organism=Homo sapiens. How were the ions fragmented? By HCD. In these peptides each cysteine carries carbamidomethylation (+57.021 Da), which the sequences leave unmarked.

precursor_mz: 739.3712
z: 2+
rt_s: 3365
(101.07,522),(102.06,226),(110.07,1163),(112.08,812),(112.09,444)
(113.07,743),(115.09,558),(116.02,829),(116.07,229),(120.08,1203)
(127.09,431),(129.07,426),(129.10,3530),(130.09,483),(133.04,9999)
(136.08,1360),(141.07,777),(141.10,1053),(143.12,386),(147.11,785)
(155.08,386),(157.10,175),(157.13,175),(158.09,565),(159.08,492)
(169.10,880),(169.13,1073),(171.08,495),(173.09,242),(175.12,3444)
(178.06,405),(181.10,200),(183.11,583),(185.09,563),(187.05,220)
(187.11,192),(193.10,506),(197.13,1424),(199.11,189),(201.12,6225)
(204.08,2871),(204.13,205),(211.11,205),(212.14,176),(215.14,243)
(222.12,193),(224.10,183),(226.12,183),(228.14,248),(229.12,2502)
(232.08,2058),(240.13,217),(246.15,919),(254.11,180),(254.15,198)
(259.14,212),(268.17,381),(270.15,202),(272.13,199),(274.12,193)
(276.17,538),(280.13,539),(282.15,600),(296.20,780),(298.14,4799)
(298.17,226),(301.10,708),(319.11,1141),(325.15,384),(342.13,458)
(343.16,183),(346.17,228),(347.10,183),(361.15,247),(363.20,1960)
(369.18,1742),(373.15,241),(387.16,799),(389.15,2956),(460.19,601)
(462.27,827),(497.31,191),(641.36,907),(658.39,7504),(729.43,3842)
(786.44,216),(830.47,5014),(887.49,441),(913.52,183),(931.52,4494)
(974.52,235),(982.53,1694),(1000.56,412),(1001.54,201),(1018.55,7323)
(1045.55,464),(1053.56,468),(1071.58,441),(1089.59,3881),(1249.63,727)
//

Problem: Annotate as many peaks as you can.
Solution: imm. R-NH3 112.09 | imm. C(cam) 133.04 | AS-H2O internal 141.07 | AP-CO internal 141.10 | TA-H2O internal 155.08 | y1-NH3 158.09 | AS internal 159.08 | AP internal 169.10 | PV-CO internal 169.13 | TA internal 173.09 | y1 175.12 | VS internal 187.11 | PV internal 197.13 | a2 201.12 | CA-CO internal 204.08 | b2-H2O 211.11 | b2 229.12 | CA internal 232.08 | y2-NH3 259.14 | APV internal 268.17 | TAP internal 270.15 | LC internal 274.12 | y2 276.17 | PVV internal 296.20 | CAS-H2O internal 301.10 | CAS internal 319.11 | y3-NH3 346.17 | a3 361.15 | y3 363.20 | b3 389.15 | b4 460.19 | y4 462.27 | y6-NH3 641.36 | y6 658.39 | y7 729.43 | y8 830.47 | y9 931.52 | y10 1018.55 | y11-H2O 1071.58 | y11 1089.59 | y12 1249.63

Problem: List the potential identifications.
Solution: DLCASTTAPVVSTR
Certainty: firm

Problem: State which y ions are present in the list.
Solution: y1, y2, y3, y4, y6, y7, y8, y9, y10, y11 and y12.

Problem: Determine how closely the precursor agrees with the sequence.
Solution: With a calculated m/z of 739.3694, the error comes to +2.4 ppm.